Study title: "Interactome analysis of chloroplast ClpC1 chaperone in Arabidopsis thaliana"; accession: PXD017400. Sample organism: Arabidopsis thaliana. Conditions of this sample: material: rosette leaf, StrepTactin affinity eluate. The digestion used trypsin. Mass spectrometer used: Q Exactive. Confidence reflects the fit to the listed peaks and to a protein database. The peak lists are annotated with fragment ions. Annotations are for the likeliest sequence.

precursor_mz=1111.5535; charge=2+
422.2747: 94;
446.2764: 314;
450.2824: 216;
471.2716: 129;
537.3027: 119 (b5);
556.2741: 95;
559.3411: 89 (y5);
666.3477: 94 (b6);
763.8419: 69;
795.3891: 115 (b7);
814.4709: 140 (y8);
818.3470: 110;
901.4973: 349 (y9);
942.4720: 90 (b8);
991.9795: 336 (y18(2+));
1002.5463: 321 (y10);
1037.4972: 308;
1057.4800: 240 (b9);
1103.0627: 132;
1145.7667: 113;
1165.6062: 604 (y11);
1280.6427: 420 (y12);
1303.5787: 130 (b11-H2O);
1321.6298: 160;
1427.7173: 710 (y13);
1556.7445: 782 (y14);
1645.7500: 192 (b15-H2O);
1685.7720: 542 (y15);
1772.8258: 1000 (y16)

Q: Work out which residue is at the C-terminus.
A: That is lysine (K).

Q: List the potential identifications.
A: (pyro)-QKPISEEFDYTSGPTIEVAK - secure

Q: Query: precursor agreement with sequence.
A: The error is +6.0 ppm relative to the theoretical m/z of 1111.5468.

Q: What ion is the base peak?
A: The signal at m/z 1772.8258 corresponds to y16, namely the last 16 residues (SEEFDYTSGPTIEVAK), charge 1+.

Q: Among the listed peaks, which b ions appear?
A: b5, b6, b7, b8 and b9.